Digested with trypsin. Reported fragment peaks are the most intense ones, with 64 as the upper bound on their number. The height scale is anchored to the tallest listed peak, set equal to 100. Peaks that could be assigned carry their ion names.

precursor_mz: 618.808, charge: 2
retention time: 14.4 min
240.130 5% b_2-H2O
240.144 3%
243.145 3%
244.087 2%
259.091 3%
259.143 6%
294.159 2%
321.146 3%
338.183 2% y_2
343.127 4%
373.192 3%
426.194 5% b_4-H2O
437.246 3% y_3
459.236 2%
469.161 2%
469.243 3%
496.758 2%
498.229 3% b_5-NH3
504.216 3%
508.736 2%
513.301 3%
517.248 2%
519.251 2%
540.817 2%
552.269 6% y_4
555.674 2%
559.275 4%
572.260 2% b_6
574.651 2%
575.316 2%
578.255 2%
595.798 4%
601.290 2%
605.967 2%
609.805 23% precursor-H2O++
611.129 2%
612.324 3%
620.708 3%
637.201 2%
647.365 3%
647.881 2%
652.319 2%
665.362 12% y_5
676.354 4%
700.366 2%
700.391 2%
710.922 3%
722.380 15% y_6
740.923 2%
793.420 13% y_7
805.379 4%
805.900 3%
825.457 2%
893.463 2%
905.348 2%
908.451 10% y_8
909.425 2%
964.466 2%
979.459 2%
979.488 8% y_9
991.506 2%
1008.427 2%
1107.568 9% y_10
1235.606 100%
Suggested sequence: EKADAGLDVYR
Confidence: 0.99
Molecular formula: C53H85N15O19
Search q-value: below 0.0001
Measured neutral mass: 1235.601 Da
Order taken from the database: Y10-R11